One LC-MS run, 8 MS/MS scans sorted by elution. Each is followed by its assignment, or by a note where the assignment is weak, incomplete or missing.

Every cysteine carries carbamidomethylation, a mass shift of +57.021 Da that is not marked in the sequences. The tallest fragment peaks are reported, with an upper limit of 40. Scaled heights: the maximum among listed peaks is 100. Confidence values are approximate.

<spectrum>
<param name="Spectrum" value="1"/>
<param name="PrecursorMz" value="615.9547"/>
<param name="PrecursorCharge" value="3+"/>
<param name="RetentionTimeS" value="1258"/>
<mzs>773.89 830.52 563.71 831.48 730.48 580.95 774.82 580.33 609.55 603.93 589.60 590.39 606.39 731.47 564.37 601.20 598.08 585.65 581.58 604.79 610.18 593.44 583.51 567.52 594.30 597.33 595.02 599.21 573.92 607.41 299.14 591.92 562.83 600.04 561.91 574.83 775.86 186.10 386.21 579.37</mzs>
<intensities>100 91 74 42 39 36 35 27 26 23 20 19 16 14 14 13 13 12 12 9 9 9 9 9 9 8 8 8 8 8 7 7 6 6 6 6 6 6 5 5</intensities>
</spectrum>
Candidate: unassigned

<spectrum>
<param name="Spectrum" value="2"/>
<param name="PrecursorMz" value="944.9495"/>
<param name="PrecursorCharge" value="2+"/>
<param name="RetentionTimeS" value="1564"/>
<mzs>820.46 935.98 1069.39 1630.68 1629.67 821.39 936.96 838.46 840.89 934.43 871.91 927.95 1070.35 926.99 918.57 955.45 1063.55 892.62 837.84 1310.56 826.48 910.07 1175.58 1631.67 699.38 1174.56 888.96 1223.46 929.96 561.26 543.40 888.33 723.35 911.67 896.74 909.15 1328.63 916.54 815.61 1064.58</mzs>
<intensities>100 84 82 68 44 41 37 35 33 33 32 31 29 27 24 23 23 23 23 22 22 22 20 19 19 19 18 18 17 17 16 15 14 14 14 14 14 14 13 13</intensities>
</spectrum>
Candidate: ITGMTGHQENPGSGFDLK
Posterior probability: 99%
Modifications: none
Explained intensity: 62%
Order taken from the database: G3-G6, H7-Q8, G14-D16
Peak annotations: y8 (820.46), precursor-H2O++ (935.98), b10 (1069.39), b16 (1629.67), y8 M+1 (821.39), y9 (934.43), b17++ (871.91), b10 M+1 (1070.35), b9 (955.45), y10 (1063.55), y16++ (837.84), b13 (1310.56), b8 (826.48), y11-NH3 (1174.56), b12 (1223.46), b6 (561.26), b6-H2O (543.40), y17++ (888.33), y7 (723.35), y12 (1328.63), y9-H2O (916.54), b16++ (815.61), y10 M+1 (1064.58)

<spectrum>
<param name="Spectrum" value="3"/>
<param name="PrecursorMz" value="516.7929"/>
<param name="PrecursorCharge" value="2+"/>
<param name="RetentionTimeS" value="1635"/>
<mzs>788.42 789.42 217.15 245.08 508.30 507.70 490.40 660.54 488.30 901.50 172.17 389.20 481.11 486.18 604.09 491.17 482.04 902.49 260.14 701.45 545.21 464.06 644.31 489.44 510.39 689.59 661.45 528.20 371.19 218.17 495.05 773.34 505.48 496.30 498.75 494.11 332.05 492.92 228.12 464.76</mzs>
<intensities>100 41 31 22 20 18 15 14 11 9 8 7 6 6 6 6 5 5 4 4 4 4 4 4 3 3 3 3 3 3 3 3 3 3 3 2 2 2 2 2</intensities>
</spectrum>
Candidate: SGMVIGVEIK
Posterior probability: 55%
Peak annotations: precursor-H2O++ (507.70), y4 (488.30), y3 (389.20), y2 (260.14), b7 (644.31), y4 M+1 (489.44), y3-H2O (371.19), b8 (773.34)

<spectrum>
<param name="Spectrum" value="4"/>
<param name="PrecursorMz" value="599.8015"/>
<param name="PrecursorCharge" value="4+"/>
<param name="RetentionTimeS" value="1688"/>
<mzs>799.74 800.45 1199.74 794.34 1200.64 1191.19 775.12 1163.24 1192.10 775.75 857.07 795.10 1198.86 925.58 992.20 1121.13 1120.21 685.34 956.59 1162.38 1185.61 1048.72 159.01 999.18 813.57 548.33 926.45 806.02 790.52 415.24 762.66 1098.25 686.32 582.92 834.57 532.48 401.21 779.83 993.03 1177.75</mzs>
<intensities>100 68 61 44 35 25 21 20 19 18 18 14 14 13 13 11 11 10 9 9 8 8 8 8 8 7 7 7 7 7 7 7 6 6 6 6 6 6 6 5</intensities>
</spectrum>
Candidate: unknown

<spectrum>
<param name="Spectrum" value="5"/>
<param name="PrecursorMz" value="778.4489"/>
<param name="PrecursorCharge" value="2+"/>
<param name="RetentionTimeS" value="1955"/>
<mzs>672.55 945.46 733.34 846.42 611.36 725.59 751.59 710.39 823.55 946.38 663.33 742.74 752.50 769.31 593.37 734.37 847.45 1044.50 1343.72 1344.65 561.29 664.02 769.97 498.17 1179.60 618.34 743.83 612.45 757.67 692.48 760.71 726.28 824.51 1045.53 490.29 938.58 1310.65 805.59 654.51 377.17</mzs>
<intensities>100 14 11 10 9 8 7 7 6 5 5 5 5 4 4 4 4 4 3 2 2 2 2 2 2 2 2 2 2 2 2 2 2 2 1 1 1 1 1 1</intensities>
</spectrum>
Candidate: ADIVVIGAGVTGSGIAR
Posterior probability: 30%
Peak annotations: y11 (945.46), b6 (611.36), y11 M+1 (946.38), precursor-H2O++ (769.31), b6-H2O (593.37), b5 (498.17), b14-H2O (1179.60), b6 M+1 (612.45), b15 (1310.65)

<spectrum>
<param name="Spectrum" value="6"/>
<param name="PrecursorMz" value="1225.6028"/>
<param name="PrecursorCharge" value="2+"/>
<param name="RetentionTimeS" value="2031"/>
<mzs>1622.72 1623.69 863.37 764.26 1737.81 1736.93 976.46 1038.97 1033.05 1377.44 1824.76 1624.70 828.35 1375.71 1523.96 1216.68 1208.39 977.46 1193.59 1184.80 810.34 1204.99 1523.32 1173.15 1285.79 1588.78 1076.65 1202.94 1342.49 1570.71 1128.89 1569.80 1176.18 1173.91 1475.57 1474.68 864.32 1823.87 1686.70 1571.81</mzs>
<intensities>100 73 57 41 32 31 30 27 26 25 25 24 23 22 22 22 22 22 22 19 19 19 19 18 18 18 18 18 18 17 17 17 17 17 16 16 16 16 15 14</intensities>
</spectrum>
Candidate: no confident match

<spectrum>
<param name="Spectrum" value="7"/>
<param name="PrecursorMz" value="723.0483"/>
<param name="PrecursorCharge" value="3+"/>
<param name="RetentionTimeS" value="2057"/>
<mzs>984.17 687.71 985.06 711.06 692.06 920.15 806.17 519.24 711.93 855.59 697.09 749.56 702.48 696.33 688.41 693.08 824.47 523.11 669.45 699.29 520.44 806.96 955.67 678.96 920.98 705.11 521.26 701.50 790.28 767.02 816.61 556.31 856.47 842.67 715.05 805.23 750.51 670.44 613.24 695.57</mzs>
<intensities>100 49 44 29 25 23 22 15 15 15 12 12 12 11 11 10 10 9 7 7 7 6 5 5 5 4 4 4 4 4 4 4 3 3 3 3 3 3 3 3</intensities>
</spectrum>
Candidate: unknown

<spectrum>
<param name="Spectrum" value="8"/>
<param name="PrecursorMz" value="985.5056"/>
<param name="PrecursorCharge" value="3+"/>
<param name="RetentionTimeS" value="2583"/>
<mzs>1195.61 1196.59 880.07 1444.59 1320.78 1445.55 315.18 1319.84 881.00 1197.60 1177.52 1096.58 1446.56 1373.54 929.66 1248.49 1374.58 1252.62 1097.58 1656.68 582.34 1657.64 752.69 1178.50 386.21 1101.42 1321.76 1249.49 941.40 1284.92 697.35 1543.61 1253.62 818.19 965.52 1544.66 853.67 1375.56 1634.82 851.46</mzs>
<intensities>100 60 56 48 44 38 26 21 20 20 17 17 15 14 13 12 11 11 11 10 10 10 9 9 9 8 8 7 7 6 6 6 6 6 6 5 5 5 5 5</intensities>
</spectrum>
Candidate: no reliable match

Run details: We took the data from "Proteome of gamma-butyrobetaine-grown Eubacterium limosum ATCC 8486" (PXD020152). The biological material was derived from Eubacterium limosum. Proteome of Eubacterium limosum grown on gamma-butyrobetaine to identify enzymes for its demethylation. Four biological replicate cultures were analyzed; comparison to lactate-grown cells comes from earlier datasets. Conditions of this sample: strain: ATCC 8486; genome: CP019962.1; material: cells; treatment: gamma-butyrobetaine as growth substrate; dose: 50 mM; medium: defined anaerobic low salt medium. The sample was digested using trypsin. The instrument was Orbitrap Fusion. Fragment tolerance: 0.5 m/z.